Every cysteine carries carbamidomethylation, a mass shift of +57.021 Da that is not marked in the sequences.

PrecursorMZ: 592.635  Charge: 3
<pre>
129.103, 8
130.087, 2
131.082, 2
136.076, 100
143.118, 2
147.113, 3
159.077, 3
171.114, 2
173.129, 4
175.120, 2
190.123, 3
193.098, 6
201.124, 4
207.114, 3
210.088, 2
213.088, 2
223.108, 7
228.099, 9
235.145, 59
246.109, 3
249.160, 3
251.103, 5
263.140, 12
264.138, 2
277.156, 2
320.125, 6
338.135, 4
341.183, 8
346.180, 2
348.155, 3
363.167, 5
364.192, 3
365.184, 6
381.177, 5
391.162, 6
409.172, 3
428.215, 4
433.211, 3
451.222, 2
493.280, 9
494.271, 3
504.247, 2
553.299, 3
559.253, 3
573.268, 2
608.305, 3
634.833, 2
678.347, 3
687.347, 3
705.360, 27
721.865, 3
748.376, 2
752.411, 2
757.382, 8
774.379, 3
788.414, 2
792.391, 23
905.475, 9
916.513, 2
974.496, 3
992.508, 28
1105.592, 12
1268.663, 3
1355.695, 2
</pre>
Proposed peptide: YVASSYLSLSPDKW[+31.9898]K (probable)
Modified residues: dioxidation on W14 | Formula: C82H122N18O26 | Theoretical neutral mass: 1774.8778 Da | Explained intensity: 89% | Precursor neutral mass: 1774.883 Da | Residues the ladder does not order: Y1-V2
Labelled peaks: 129.103 y1-H2O | 130.087 y1-NH3 | 131.082 internal AS-CO | 136.076 immonium Y | 143.118 internal VA-CO | 147.113 y1 | 159.077 internal AS | 171.114 internal VA | 173.129 internal LS-CO | 201.124 internal LS | 213.088 internal PD | 223.108 internal SY-CO | 228.099 internal ASS-H2O | 235.145 a2 | 246.109 internal ASS | 249.160 internal YL-CO | 251.103 internal SY | 263.140 b2 | 277.156 internal YL | 320.125 internal SSY-H2O | 338.135 internal SSY | 341.183 internal PDK | 348.155 y2-NH3 | 365.184 y2 | 409.172 internal ASSY | 428.215 internal SPDK | 451.222 internal SSYL | 493.280 y3 | 553.299 y9^2 | 559.253 internal PDKW[+31.9898] | 608.305 y4 | 634.833 y10^2 | 678.347 y11^2 | 687.347 y5-H2O | 705.360 y5 | 721.865 y12^2 | 748.376 y13-H2O^2 | 757.382 y13^2 | 774.379 y6-H2O | 792.391 y6 | 905.475 y7 | 974.496 y8-H2O | 992.508 y8 | 1105.592 y9 | 1268.663 y10 | 1355.695 y11

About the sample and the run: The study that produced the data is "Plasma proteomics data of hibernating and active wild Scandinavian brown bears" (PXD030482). Source organism: Ursus arctos arctos. Sample details: material: blood plasma (EDTA); extract: 50K MWCO filter permeate. Proteolytic enzyme: trypsin. The instrument in this experiment was Q Exactive HF; ions were fragmented by HCD.